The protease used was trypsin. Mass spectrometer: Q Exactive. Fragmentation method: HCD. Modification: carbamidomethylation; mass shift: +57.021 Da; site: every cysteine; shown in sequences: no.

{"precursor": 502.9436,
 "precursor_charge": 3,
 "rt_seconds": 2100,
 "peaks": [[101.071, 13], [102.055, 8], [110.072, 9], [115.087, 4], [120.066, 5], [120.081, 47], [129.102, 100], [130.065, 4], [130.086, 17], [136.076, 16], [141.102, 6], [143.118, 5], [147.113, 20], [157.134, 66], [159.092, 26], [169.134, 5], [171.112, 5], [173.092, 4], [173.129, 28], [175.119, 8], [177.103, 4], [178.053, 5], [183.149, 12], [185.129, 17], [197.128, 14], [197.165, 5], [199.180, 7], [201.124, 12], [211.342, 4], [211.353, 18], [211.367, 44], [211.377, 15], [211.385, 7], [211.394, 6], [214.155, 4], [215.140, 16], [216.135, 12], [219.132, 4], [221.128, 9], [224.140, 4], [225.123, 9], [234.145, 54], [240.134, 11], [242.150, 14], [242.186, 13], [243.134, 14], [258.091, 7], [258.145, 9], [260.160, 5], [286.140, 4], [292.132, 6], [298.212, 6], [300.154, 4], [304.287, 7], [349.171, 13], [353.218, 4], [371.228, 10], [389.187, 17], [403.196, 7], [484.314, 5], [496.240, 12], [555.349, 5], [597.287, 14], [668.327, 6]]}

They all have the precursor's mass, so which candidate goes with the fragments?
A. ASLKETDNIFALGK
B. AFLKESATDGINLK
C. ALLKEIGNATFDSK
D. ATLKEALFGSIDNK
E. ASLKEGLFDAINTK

(C)
In terms of matched b and y ions, the counts are 1 for A, 1 for B, 9 for C, 2 for D and 1 for E.

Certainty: confident, 99%
Assignments: 147.113 (y(1)), 234.145 (y(2)), 349.171 (y(3)), 496.240 (y(4)), 597.287 (y(5)), 668.327 (y(6)), 185.129 (b(2)), 298.212 (b(3)), 555.349 (b(5)), 129.102 (y(1)-H2O), 130.086 (y(1)-NH3), 216.135 (y(2)-H2O), 157.134 (a(2)), 300.154 (internal EIG), 353.218 (internal LKE-H2O), 371.228 (internal LKE), 484.314 (internal LLKE), 102.055 (immonium E), 120.081 (immonium F)